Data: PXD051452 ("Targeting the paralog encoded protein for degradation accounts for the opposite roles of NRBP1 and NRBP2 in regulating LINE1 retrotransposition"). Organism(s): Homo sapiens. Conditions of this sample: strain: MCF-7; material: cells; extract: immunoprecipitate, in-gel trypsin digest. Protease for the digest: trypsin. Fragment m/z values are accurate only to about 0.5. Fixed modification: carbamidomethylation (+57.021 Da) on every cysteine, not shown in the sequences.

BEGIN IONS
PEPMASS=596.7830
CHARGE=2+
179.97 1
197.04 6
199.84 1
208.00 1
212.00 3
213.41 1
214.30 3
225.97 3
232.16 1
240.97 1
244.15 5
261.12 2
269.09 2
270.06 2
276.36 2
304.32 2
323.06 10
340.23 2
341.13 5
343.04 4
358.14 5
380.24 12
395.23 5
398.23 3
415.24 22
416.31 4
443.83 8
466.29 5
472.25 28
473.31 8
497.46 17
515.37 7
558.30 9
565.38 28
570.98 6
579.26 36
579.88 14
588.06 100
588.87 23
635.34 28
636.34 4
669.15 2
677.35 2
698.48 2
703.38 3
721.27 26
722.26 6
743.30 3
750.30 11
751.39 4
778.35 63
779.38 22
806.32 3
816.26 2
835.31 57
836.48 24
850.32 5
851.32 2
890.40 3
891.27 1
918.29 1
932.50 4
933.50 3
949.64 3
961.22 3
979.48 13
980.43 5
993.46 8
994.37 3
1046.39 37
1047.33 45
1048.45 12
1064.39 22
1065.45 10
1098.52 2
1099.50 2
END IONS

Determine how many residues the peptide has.
10 residues long.

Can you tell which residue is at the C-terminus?
It is lysine (K).

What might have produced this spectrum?
GREEYE[+14.0157]GPNK - 90%

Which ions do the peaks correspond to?
588.06 is parent-H2O^2, 778.35 is b(6), 835.31 is b(7), 1046.39 is b(9), 472.25 is b(4), 635.34 is b(5), 721.27 is y(6), 836.48 is b(7) 13C, 415.24 is y(4), 779.38 is b(6) 13C, 979.48 is y(8), 558.30 is y(5), 473.31 is b(4) 13C, 722.26 is y(6) 13C, 197.04 is b(2)-NH3, 980.43 is y(8) 13C, 341.13 is y(3)-NH3, 850.32 is y(7), 358.14 is y(3), 244.15 is y(2)-NH3, 343.04 is b(3), 416.31 is y(4) 13C, 636.34 is b(5) 13C, 932.50 is b(8), 398.23 is y(4)-NH3, 703.38 is y(6)-H2O, 933.50 is b(8) 13C, 340.23 is y(3)-H2O, 851.32 is y(7) 13C

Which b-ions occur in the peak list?
b3, b4, b5, b6, b7, b8 and b9.